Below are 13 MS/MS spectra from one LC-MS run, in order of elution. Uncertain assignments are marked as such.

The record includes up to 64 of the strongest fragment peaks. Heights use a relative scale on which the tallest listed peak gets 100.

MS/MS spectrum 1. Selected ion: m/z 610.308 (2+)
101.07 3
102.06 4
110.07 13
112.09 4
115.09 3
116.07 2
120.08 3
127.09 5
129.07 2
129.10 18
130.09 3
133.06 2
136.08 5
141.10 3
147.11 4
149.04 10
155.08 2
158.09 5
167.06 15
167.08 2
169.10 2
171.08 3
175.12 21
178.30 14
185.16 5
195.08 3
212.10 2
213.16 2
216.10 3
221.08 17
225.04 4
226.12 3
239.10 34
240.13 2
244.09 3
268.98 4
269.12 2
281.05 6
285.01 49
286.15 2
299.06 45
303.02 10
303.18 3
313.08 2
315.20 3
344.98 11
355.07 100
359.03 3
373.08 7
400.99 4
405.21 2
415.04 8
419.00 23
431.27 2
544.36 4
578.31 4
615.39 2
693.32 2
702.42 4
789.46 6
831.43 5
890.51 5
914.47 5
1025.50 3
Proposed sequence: unidentified

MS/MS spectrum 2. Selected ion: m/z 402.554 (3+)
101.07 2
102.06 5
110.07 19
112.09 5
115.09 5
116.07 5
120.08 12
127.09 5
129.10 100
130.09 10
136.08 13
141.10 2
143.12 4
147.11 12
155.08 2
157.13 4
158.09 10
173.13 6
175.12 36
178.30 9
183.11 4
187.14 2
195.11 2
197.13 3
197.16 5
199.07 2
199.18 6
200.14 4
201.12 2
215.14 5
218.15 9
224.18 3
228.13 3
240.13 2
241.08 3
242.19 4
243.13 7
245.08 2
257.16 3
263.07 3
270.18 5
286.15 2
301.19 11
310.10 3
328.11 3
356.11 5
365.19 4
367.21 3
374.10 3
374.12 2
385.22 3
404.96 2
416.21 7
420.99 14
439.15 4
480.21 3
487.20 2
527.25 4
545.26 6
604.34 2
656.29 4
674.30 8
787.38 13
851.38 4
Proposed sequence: IIKLEEDM(ox)AK (prob. 85%)
PTMs: oxidation on M8 | Molecular formula: C52H92N12O18S
Fragment annotation: 102.06: imm E, 129.10: y1-H2O, 130.09: y1-NH3, 147.11: y1, 199.18: a2, 200.14: y2-H2O, 201.12: y2-NH3, 218.15: y2, 301.19: y3-CH4SO, 365.19: y3, 416.21: y4-CH4SO, 480.21: y4, 545.26: y5-CH4SO, 674.30: y6-CH4SO, 787.38: y7-CH4SO, 851.38: y7

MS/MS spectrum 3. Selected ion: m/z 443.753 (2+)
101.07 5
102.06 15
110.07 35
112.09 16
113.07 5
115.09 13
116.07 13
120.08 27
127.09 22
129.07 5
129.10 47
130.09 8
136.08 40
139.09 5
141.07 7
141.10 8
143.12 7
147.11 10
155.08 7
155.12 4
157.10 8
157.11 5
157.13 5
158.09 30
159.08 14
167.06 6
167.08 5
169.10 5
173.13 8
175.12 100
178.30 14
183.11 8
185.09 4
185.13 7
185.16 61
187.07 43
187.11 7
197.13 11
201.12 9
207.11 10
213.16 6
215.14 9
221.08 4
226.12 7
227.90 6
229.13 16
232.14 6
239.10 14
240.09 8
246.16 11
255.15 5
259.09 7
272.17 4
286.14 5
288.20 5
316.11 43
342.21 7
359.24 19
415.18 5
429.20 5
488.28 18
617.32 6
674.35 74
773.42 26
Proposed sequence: IVGEEIAR (prob. 99%)
PTMs: none | Molecular formula: C38H67N11O13
Fragment annotation: 102.06: imm E, 112.09: imm R-NH3, 157.11: y1-H2O, 158.09: y1-NH3, 175.12: y1, 185.16: a2, 213.16: b2, 229.13: y2-NH3, 246.16: y2, 286.14: int. VGE, 316.11: int. GEE, 342.21: y3-NH3, 359.24: y3, 415.18: int. VGEE, 429.20: int. GEEI, 488.28: y4, 617.32: y5, 674.35: y6, 773.42: y7

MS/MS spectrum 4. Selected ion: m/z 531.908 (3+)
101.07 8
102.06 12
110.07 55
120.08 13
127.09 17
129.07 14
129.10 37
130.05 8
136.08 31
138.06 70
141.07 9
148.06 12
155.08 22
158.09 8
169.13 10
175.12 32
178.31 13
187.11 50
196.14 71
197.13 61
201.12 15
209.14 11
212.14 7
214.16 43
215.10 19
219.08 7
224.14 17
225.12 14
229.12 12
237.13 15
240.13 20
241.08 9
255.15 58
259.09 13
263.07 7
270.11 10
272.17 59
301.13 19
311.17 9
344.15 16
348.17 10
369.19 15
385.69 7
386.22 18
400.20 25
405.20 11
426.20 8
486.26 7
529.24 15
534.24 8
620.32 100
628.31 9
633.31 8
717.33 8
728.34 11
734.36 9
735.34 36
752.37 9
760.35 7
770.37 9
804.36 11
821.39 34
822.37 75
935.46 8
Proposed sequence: AM(ox)DVEVYHVEKEE (prob. 90%)
PTMs: oxidation on M2 | Molecular formula: C68H104N16O26S
Fragment annotation: 102.06: imm E, 110.07: imm H, 130.05: y1-H2O, 136.08: imm Y, 148.06: y1, 155.08: b2-CH4SO, 219.08: b2, 259.09: y2-H2O, 270.11: b3-CH4SO, 385.69: y6^2, 405.20: y3, 534.24: y4, 633.31: y5, 760.35: b7-CH4SO, 770.37: y6
Looks chimeric with: QLSNSFNPR [z=2] - 175.12: y1, 272.17: y2, 386.22: y3, 620.32: y5, 734.36: y6, 821.39: y7

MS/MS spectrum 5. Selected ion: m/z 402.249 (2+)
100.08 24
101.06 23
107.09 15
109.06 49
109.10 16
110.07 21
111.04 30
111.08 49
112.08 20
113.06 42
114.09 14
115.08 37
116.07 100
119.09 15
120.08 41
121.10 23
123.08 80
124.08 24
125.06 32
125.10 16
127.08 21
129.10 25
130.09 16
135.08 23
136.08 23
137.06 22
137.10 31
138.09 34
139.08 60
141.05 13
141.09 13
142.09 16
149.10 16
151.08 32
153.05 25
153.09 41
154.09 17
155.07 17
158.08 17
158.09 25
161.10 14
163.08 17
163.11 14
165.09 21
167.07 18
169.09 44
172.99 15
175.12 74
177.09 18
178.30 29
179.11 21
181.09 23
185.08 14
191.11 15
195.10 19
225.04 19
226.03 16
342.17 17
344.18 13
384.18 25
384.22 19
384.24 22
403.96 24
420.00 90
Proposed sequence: unknown

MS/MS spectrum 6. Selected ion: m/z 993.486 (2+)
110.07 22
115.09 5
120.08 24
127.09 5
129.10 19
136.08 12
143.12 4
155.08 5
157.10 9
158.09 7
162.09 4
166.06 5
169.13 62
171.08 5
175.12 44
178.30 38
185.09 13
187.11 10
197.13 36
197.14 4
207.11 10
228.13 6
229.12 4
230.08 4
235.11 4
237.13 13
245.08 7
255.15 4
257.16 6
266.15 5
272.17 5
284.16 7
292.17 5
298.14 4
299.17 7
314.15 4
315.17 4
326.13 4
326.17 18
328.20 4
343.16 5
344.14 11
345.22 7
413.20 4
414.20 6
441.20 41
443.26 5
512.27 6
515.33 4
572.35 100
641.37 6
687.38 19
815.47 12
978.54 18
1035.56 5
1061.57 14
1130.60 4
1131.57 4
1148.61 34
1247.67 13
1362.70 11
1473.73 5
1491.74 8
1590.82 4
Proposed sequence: FSPVEDVSM(ox)YKDGGIAVR (prob. 90%)
PTMs: oxidation on M9 | Molecular formula: C87H136N22O29S
Fragment annotation: 120.08: imm F, 136.08: imm Y, 158.09: y1-NH3, 175.12: y1, 207.11: a2, 228.13: int. GGI, 230.08: int. DGG, 235.11: b2, 257.16: y2-NH3, 266.15: int. SPV-H2O, 284.16: int. SPV, 299.17: int. GGIA, 314.15: b3-H2O, 326.13: int. VED-H2O, 326.17: int. PVE, 328.20: y3-NH3, 343.16: int. DGGI, 344.14: int. VED, 345.22: y3, 413.20: int. SPVE, 441.20: int. PVED, 515.33: y5, 572.35: y6, 687.38: y7, 815.47: y8, 978.54: y9, 1061.57: y10-CH4SO, 1148.61: y11-CH4SO, 1247.67: y12-CH4SO, 1362.70: y13-CH4SO, 1491.74: y14-CH4SO

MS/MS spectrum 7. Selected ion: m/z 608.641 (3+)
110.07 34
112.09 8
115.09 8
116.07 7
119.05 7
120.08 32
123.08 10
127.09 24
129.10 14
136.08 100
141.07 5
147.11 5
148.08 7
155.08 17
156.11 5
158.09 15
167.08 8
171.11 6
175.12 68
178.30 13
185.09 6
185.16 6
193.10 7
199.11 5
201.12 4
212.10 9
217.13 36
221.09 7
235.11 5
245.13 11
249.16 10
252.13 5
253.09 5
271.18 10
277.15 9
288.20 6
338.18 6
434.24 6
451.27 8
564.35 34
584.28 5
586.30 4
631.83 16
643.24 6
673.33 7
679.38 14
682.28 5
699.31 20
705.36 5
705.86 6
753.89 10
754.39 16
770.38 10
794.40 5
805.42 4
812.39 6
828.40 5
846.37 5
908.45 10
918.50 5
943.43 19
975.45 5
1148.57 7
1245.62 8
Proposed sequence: YGPPFPTRNDDIYLR (prob. 99%)
PTMs: none | Molecular formula: C84H122N22O24
Fragment annotation: 112.09: imm R-NH3, 120.08: imm F, 127.09: int. GP-CO, 136.08: imm Y, 155.08: int. GP, 158.09: y1-NH3, 171.11: int. PT-CO, 175.12: y1, 193.10: a2, 199.11: int. PT, 217.13: int. PF-CO, 221.09: b2, 245.13: int. PF, 249.16: int. IY-CO, 252.13: int. GPP, 271.18: y2-NH3, 277.15: int. IY, 288.20: y2, 434.24: y3-NH3, 451.27: y3, 564.35: y4, 584.28: int. PTRND, 631.83: y10^2, 679.38: y5, 699.31: int. PTRNDD, 705.36: y11^2, 705.86: y11^2 13C, 753.89: y12^2, 754.39: y12^2 13C, 794.40: y6, 908.45: y7, 1148.57: y9-NH3, 1245.62: y10-NH3

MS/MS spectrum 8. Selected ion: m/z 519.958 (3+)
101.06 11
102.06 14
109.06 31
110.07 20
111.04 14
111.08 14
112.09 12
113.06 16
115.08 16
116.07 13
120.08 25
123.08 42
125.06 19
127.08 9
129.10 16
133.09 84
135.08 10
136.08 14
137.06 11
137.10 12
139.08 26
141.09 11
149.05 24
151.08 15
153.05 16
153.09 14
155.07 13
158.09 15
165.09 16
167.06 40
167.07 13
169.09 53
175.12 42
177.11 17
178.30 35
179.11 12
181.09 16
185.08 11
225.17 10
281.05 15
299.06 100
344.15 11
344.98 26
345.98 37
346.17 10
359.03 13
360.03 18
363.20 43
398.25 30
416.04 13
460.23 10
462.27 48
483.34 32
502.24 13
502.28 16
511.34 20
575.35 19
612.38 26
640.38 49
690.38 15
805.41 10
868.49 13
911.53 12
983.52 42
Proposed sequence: RLQIELDDLVSTR (prob. 99%)
PTMs: none | Molecular formula: C66H116N20O23
Fragment annotation: 102.06: imm E, 112.09: imm R-NH3, 158.09: y1-NH3, 175.12: y1, 344.15: int. LDD, 346.17: y3-NH3, 363.20: y3, 398.25: b3, 462.27: y4, 483.34: a4, 511.34: b4, 575.35: y5, 612.38: a5, 640.38: b5, 690.38: y6, 805.41: y7, 868.49: b7, 983.52: b8

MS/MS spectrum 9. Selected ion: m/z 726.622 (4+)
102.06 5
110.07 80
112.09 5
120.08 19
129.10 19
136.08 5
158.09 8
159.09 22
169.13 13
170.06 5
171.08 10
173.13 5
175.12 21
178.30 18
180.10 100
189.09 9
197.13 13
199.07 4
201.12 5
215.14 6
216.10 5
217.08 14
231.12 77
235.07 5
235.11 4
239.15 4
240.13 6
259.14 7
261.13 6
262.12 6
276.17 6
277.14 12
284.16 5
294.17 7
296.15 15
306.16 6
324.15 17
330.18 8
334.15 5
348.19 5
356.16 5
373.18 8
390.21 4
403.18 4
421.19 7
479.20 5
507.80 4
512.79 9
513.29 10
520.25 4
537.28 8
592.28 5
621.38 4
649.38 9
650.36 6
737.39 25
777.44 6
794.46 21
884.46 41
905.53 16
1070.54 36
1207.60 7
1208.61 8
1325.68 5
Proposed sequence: LM(ox)SELSDHRLLEQKHWFSLFNTR (prob. 90%)
PTMs: oxidation on M2 | Molecular formula: C130H199N37O37S
Fragment annotation: 102.06: imm E, 110.07: imm H, 112.09: imm R-NH3, 120.08: imm F, 158.09: y1-NH3, 159.09: imm W, 175.12: y1, 197.13: b2-CH4SO, 259.14: y2-NH3, 261.13: b2, 276.17: y2, 284.16: b3-CH4SO, 330.18: int. FSL-H2O, 348.19: int. FSL, 373.18: y3-NH3, 390.21: y3, 403.18: int. WFS-H2O, 421.19: int. WFS, 520.25: y4-NH3, 537.28: y4, 650.36: y5, 737.39: y6, 884.46: y7, 1070.54: y8, 1207.60: y9, 1208.61: y9 13C

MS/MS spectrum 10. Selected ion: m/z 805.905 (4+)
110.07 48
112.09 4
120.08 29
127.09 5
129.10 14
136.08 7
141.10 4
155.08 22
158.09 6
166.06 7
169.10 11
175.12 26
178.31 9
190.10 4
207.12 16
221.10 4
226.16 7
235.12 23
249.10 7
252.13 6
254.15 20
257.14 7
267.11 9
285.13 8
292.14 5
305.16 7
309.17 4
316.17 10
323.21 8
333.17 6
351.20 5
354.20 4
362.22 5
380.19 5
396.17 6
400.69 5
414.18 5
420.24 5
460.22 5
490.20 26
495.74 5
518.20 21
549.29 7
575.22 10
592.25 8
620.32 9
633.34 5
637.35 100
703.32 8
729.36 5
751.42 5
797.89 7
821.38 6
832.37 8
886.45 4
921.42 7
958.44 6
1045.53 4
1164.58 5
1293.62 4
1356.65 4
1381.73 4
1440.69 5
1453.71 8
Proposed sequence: (pyro)-QGDPHGKFALPPGVLEHFETATRDPAFFR (prob. 90%)
PTMs: cyclisation to pyroglutamate on the N-terminus | Molecular formula: C149H214N40O41
Fragment annotation: 110.07: imm H, 112.09: imm R-NH3, 120.08: imm F, 127.09: int. PG-CO, 141.10: int. PA-CO, 155.08: int. PG, 158.09: y1-NH3, 169.10: int. PA, 175.12: y1, 207.12: int. PH-CO, 235.12: int. PH, 249.10: int. EH-H2O, 252.13: int. PPG, 254.15: int. PGV, 257.14: int. HF-CO, 267.11: int. EH, 285.13: int. HF, 292.14: int. PHG, 305.16: y2-NH3, 316.17: int. PAF, 351.20: int. PPGV, 380.19: int. LEH, 396.17: int. EHF-H2O, 414.18: int. EHF, 420.24: int. PHGK, 490.20: a5, 518.20: b5, 575.22: b6, 620.32: y5-NH3, 633.34: int. PGVLEH, 637.35: y5, 703.32: b7, 729.36: y12^2, 797.89: y13^2, 832.37: b8-H2O, 921.42: b9, 1045.53: y18^2, 1164.58: y10-NH3, 1293.62: y11-NH3, 1440.69: y12-NH3

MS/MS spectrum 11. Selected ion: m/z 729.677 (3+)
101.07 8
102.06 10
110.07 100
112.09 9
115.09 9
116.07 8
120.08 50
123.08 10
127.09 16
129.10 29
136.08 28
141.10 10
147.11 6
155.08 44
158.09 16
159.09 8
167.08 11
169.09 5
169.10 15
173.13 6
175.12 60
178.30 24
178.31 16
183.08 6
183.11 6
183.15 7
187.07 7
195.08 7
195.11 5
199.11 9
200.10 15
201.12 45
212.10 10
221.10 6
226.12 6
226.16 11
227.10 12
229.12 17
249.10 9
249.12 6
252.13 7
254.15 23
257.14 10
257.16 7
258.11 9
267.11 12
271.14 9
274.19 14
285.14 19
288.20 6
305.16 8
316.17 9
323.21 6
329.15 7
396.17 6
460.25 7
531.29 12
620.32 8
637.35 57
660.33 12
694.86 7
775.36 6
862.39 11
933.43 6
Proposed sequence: DIAQAAQEIANEASDEAGEVR (prob. 90%)
PTMs: none | Molecular formula: C88H143N27O38
Fragment annotation: 101.07: imm Q, 102.06: imm E, 112.09: imm R-NH3, 158.09: y1-NH3, 175.12: y1, 201.12: a2, 229.12: b2, 257.14: y5-H2O^2, 257.16: y2-NH3, 258.11: int. EAG, 271.14: int. AQA, 274.19: y2, 329.15: int. AQE, 460.25: y4, 531.29: y5, 660.33: y6, 775.36: y7, 862.39: y8, 933.43: y9

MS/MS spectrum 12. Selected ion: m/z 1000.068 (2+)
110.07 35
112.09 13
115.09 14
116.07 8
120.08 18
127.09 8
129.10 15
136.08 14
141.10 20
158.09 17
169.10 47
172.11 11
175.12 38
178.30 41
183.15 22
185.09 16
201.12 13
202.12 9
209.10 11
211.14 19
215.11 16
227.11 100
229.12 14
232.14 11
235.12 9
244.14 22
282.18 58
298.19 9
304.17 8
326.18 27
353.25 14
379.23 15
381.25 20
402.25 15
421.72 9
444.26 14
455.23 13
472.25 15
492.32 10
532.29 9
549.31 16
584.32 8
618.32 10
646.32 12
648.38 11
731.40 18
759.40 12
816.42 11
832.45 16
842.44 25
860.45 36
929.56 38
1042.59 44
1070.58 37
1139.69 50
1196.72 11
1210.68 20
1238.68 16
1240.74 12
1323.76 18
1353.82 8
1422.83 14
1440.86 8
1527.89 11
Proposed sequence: SRVESSLTPLPALVFGLGR (prob. 99%)
PTMs: none | Molecular formula: C90H151N25O26
Fragment annotation: 112.09: imm R-NH3, 120.08: imm F, 141.10: int. PA-CO, 158.09: y1-NH3, 169.10: int. PA, 175.12: y1, 183.15: int. PL-CO, 201.12: int. SL, 211.14: int. PL, 215.11: y2-NH3, 227.11: b2-NH3, 229.12: int. VE, 232.14: y2, 244.14: b2, 282.18: int. LPA, 304.17: int. VFG, 326.18: b3-NH3, 379.23: int. PLPA, 381.25: int. PALV, 402.25: y4, 444.26: a4, 455.23: b4-NH3, 472.25: b4, 492.32: int. PLPAL, 532.29: y5-NH3, 549.31: y5, 584.32: b11^2, 618.32: a6, 646.32: b6, 648.38: y6, 731.40: a7, 759.40: b7, 832.45: a8, 842.44: b8-H2O, 860.45: b8, 929.56: y9, 1042.59: a10, 1070.58: b10, 1139.69: y11, 1210.68: a12, 1238.68: b12, 1240.74: y12, 1353.82: y13, 1440.86: y14, 1527.89: y15

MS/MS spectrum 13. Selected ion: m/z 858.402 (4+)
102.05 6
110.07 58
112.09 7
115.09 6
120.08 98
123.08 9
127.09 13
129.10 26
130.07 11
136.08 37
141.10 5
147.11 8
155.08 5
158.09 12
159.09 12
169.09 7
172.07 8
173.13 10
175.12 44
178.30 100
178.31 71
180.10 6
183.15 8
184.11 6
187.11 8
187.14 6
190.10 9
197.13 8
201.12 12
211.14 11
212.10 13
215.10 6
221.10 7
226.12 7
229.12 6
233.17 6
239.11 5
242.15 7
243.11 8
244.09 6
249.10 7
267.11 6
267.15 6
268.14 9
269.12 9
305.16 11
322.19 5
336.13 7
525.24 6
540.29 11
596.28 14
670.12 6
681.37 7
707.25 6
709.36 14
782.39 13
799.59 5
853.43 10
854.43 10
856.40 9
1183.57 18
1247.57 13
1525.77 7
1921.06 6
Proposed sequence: (pyro)-QRQEALM(ox)LYDVLEHSTDWDTFAGNAAFFR (prob. 90%)
PTMs: cyclisation to pyroglutamate on the N-terminus and oxidation on M7 | Molecular formula: C154H220N40O48S
Fragment annotation: 102.05: imm E, 110.07: imm H, 112.09: imm R-NH3, 120.08: imm F, 136.08: imm Y, 158.09: y1-NH3, 159.09: imm W, 172.07: int. GN, 175.12: y1, 187.11: int. DV-CO, 215.10: int. DV, 239.11: int. EH-CO, 243.11: int. AGN, 249.10: int. EH-H2O, 267.11: int. EH, 268.14: b2, 305.16: y2-NH3, 322.19: y2, 525.24: b4, 540.29: y4, 596.28: b5, 681.37: a6, 709.36: b6, 782.39: y7, 853.43: y8, 854.43: y8 13C, 856.40: b7, 1183.57: b10-CH4SO, 1247.57: b10

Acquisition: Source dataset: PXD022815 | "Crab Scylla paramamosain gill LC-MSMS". The biological material was derived from Scylla paramamosain. enzyme=trypsin. Fragmentation by HCD; spectra measured on Orbitrap Fusion Lumos.